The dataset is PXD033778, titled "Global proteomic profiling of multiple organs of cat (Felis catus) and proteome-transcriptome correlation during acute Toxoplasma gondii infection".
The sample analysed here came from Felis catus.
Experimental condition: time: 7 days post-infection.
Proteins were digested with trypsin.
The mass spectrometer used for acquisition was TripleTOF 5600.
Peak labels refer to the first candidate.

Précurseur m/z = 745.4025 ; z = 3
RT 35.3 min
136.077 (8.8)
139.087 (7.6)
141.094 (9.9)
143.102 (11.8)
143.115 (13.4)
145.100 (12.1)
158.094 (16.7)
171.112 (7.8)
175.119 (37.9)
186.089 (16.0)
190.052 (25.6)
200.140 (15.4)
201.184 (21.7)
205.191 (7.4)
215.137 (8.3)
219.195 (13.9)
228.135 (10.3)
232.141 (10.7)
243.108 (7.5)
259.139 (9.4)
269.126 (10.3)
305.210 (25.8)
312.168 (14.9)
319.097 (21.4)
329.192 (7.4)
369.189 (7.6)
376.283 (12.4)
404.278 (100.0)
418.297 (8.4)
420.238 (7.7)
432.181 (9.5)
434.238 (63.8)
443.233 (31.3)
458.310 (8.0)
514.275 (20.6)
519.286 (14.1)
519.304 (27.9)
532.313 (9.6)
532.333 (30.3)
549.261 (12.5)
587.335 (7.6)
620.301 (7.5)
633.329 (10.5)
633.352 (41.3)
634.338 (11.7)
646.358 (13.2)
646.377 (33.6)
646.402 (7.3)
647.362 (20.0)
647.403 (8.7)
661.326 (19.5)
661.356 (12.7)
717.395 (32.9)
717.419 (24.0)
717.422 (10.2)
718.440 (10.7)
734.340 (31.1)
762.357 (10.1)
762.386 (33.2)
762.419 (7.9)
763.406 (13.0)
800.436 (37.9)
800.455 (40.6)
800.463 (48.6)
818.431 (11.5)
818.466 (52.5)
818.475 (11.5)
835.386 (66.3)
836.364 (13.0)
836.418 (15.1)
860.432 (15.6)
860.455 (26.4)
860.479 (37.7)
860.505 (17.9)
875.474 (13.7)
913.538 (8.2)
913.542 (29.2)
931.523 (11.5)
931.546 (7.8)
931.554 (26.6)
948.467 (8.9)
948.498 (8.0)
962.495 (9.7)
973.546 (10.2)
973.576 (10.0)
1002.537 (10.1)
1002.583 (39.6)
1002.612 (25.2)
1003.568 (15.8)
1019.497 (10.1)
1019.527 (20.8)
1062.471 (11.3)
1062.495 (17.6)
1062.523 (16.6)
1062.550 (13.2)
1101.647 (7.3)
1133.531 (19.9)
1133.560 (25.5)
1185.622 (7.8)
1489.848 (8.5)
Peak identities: 175.119 y1; 434.238 y4; 549.261 y5; 620.301 y6; 734.340 y7; 835.386 y8; 948.467 y9; 1062.523 y10; 1133.560 y11; 404.278 b1; 532.333 b2; 646.377 b3; 717.419 b4; 818.466 b5; 931.554 b6; 1002.583 b7; 1101.647 b8; 158.094 y1-NH3; 259.139 y2-NH3; 329.192 y3-H2O; 800.455 b5-H2O; 913.542 b6-H2O; 376.283 a1; 305.210 whole tag
Peptide call: (itraq8)-VQNATLAVANITNADSATR
Confidence in the match: high, 99%
Chemical formula: C86[13C]7H160N29[15N]O33
Theoretical neutral mass: 2233.1969 Da
Precursor mass error: -5.0 ppm
Explained intensity: 39%
Cleavages seen: 16 of 18
Species: Felis catus
Neutral mass: 2233.186 Da
Order taken from the database: S16-T18